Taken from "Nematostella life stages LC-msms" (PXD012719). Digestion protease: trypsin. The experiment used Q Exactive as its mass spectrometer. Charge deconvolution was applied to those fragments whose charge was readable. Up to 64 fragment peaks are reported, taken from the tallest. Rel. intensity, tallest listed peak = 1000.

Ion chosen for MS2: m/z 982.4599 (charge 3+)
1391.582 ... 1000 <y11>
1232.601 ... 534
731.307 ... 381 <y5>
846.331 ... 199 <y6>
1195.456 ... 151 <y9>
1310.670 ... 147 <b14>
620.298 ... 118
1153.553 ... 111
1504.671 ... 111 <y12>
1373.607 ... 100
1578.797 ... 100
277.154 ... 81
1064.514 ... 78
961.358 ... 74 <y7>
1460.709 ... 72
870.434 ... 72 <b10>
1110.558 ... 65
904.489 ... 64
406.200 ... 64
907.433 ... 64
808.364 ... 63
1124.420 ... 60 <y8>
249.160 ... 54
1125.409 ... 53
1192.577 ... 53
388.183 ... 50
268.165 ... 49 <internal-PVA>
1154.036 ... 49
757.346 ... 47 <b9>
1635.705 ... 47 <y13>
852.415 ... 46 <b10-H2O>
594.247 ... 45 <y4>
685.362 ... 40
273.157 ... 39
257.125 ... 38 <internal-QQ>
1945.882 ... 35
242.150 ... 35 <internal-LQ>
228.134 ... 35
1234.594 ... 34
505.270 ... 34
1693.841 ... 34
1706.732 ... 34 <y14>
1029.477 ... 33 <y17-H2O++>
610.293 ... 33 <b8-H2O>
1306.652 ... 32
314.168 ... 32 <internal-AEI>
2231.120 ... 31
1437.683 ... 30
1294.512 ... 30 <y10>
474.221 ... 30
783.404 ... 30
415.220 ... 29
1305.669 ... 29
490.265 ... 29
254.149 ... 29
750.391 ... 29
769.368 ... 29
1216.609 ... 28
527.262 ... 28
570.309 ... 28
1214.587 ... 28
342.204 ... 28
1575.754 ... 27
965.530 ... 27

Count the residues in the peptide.
A total of 27 residues.

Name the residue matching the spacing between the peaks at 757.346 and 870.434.
The residue mass of leucine or isoleucine (L/I) is 113.084, which matches the gap of 113.088.

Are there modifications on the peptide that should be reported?
Yes: deamidation on N22 and carbamidomethylation on C24.

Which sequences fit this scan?
TVGGGQGAEILQQAMLPVAYDN[Deamidated]HC[Carbamidomethyl]MQR, very strong, 99%

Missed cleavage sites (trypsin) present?
No missed cleavages.

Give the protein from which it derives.
Peptidase S1 domain-containing protein (NEMVEDRAFT_v1g26281, A7S377), residues 113 to 139.